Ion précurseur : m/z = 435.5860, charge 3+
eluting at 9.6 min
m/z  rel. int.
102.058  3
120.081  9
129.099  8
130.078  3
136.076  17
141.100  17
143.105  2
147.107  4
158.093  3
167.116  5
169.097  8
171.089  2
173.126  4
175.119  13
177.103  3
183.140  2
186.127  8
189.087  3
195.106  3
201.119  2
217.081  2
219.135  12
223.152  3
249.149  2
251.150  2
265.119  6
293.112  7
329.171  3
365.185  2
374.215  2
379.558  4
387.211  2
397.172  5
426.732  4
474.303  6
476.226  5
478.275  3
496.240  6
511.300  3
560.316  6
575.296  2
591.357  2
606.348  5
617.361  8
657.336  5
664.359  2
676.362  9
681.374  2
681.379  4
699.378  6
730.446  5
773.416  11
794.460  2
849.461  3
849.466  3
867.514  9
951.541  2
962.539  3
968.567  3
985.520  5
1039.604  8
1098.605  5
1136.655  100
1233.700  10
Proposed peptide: APPALRPENAIR
Confidence in the match: almost certain, 99%
Molecular formula: C57H97N19O16
Mass error: +0.1 ppm
Matched intensity: 46%
Precursor neutral mass: 1303.736 Da
Identified fragments: a2 = 141.10 | y1-NH3 = 158.09 | b2 = 169.10 | y1 = 175.12 | y10³⁺ = 379.56 | y9-H2O²⁺ = 511.30 | y10-NH3²⁺ = 560.32 | y11²⁺ = 617.36 | y6-H2O = 681.37 | y6 = 699.38 | y8-NH3 = 951.54 | y8 = 968.57 | y9 = 1039.60 | y10 = 1136.66 | y11 = 1233.70

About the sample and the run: Proteolysis: trypsin.